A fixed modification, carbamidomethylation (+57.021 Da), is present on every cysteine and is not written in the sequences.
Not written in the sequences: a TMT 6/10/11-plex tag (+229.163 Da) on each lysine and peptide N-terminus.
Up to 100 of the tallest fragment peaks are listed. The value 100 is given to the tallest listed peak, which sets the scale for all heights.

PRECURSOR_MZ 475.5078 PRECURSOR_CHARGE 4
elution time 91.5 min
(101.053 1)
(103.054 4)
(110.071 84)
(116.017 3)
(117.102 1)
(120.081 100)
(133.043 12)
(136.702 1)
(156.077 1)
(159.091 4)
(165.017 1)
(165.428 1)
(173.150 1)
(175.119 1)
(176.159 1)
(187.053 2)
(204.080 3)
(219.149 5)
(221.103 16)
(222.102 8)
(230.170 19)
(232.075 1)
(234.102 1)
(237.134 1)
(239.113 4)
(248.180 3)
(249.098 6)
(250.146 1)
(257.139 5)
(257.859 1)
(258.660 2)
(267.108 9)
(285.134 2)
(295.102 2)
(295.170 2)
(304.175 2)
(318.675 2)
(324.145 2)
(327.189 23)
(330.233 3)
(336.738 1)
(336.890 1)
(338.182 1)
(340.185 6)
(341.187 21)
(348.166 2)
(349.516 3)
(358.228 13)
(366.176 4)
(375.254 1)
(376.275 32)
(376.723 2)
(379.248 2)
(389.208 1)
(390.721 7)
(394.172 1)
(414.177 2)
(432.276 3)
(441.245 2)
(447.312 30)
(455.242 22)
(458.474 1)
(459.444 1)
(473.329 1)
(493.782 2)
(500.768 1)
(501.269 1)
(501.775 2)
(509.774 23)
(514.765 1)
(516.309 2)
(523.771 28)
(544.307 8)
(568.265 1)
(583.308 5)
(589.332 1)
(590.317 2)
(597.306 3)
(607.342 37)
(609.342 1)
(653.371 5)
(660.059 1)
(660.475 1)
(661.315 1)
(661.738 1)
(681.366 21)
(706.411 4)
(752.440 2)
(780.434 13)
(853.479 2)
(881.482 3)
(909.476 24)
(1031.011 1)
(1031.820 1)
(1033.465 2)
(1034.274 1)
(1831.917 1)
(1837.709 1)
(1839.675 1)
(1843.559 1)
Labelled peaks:
  376.275 y1
  447.312 y2
  607.342 y3
  304.175 y3++
  706.411 y4
  853.479 y5
  358.228 b1
  544.307 b2
  681.366 b3
  341.187 b3++
  780.434 b4
  390.721 b4++
  909.476 b5
  455.242 b5++
  523.771 b6++
  349.516 b6+++
  597.306 b7++
  589.332 y3-H2O
  590.317 y3-NH3
  514.765 b6-H2O++
  330.233 a1
  516.309 a2
  653.371 a3
  752.440 a4
  881.482 a5
  204.080 CA-CO internal
  232.075 CA internal
  237.134 HV internal
  239.113 EH-CO internal
  249.098 EH-H2O internal
  257.139 HF-CO internal
  267.108 EH internal
  285.134 HF internal
  324.145 WH internal
  348.166 HVE-H2O internal
  366.176 HVE internal
  414.177 EHF internal
  110.071 H immonium
  120.081 F immonium
  133.043 C(cam) immonium
  159.091 W immonium
  230.170 cleaved tag
Putative peptide: QWHVEHFVCAK, probability 0.99
Molecular formula: C82[13C]8H133N21[15N]2O20S; Precursor error: -0.3 ppm; Share of listed intensity explained: 77%; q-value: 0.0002; Order not shown by the fragments: none

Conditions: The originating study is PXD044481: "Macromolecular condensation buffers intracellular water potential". Species: Mus musculus. Recorded for this sample: material: primary lung fibroblasts; tmt channels: control, hypoosmotic, hyperosmotic, low temperature, high temperature (duplicates) mixed in one run. Protein digestion was performed with trypsin. The fragmentation method was HCD, and the measurements were made on Q Exactive.